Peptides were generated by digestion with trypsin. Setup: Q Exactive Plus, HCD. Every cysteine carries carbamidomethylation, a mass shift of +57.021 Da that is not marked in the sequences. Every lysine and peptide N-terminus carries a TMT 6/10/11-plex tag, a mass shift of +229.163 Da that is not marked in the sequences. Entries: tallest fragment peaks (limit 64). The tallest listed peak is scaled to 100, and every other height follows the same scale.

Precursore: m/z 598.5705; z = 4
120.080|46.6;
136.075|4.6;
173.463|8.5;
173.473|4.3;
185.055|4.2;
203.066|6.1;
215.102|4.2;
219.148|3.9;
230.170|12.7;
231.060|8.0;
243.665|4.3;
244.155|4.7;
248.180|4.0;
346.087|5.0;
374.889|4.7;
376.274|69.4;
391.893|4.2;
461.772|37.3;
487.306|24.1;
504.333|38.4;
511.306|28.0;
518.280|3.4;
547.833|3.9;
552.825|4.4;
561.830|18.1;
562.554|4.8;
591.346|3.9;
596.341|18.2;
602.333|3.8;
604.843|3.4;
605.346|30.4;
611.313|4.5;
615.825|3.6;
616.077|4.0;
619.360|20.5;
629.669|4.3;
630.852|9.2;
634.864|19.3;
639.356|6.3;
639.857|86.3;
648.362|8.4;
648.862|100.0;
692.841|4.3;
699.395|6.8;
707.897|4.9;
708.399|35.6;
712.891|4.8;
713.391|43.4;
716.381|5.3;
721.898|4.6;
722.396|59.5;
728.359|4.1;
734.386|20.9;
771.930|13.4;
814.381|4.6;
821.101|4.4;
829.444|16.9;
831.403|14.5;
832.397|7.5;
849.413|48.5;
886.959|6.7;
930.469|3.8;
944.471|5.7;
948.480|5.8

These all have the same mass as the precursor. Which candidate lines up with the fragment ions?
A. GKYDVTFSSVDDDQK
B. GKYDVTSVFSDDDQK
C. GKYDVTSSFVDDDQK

C (GKYDVTSSFVDDDQK). Ion types: b and y; matched: 14 for A, 13 for B and 16 for C.

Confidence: high
What each peak is: b8 2+ at 648.862, b8-H2O 2+ at 639.857, y1 at 376.274, b9 2+ at 722.396, y5 at 849.413, imm F at 120.080, b9-H2O 2+ at 713.391, y2 at 504.333, b4 2+ at 461.772, b7 2+ at 605.346, b5 2+ at 511.306, y2-NH3 at 487.306, y4 at 734.386, y3 at 619.360, b7-H2O 2+ at 596.341, b6 2+ at 561.830, b11 2+ at 829.444, y5-H2O at 831.403, b10 2+ at 771.930, cleaved tag at 230.170, DD internal at 231.060, b12 2+ at 886.959, DD-CO internal at 203.066, y6 at 948.480, b13 2+ at 944.471, y4-H2O at 716.381, DDD internal at 346.087, y2-NH3 2+ at 244.155, imm Y at 136.075, b6-H2O 2+ at 552.825, DV internal at 215.102, y6-H2O at 930.469, y3-NH3 at 602.333